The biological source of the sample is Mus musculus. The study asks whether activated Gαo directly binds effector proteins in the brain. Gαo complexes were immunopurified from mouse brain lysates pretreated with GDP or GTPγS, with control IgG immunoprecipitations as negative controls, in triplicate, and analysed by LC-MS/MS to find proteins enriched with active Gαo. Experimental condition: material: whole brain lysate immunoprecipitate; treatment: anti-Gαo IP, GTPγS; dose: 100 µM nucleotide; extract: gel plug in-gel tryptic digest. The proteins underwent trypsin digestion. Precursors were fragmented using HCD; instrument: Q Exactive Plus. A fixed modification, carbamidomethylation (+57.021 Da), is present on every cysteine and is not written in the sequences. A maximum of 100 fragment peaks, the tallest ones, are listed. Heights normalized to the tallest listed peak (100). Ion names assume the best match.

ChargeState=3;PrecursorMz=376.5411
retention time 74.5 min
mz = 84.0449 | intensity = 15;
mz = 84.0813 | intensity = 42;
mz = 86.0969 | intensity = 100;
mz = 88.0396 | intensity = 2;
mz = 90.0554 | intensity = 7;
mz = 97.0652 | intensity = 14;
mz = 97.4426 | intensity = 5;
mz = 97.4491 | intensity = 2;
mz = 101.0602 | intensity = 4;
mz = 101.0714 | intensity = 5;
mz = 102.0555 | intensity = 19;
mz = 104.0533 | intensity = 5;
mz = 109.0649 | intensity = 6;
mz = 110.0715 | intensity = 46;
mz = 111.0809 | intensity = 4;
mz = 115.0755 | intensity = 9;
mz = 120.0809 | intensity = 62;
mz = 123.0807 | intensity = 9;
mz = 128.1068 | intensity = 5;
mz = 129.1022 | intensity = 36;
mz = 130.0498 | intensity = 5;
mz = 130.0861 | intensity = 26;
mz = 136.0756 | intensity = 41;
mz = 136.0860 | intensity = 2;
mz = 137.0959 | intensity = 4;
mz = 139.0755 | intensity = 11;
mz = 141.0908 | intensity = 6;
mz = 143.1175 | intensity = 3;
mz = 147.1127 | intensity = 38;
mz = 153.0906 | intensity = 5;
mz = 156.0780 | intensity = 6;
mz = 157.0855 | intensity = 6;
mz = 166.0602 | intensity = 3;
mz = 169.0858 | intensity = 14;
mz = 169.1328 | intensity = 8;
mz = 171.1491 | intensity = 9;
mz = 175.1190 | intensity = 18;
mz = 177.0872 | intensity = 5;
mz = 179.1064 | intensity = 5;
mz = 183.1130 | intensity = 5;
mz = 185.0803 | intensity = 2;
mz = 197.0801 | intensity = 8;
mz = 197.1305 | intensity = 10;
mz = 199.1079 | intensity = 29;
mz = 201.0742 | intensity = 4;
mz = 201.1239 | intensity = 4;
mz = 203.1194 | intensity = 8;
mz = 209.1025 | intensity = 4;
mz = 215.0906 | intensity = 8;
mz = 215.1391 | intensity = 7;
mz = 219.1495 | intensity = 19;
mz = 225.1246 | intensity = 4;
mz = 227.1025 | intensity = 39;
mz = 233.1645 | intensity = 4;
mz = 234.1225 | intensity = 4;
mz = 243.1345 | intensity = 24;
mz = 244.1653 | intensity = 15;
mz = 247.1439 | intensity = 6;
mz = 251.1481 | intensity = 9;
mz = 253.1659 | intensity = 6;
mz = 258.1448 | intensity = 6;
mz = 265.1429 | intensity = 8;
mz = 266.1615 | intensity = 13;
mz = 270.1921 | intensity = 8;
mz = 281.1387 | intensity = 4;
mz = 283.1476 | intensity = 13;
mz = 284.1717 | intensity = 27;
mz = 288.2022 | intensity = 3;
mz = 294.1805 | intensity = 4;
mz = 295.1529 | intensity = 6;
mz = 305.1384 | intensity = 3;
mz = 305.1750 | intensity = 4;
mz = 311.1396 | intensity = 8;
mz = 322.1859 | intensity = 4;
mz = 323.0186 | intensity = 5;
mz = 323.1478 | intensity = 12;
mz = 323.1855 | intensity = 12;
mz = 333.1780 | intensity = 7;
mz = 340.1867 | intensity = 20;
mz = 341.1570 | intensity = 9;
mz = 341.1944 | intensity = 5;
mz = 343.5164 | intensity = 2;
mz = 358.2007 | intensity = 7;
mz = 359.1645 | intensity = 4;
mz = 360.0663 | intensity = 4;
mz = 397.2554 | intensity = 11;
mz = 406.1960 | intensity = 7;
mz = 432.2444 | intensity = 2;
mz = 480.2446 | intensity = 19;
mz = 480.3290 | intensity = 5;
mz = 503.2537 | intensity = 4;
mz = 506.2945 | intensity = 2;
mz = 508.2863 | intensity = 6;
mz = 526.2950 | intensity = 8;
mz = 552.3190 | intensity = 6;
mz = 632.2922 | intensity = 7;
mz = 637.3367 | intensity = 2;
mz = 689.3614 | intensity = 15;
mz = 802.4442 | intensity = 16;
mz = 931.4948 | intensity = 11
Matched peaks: 147.1127: y1; 284.1717: y2; 397.2554: y3; 526.2950: y4; 689.3614: y5; 802.4442: y6; 931.4948: y7; 343.5164: y8+++; 197.1305: b2; 129.1022: y1-H2O; 130.0861: y1-NH3; 266.1615: y2-H2O; 508.2863: y4-H2O; 169.1328: a2; 340.1867: int(PEL); 406.1960: int(ELY); 503.2537: int(PELY); 632.2922: int(PELYE); 84.0449: immonium E-H2O; 84.0813: immonium K-NH3; 86.0969: immonium L/I; 102.0555: immonium E; 110.0715: immonium H; 136.0756: immonium Y
Proposed peptides:
- VPELYEIHK - 0.99
Modified residues: none; Elemental formula: C53H82N12O15; Calculated monoisotopic mass: 1126.6023 Da; Error: -0.7 ppm; Protein match: Breakpoint cluster region protein (Bcr, Q6PAJ1); Precursor neutral mass: 1126.601 Da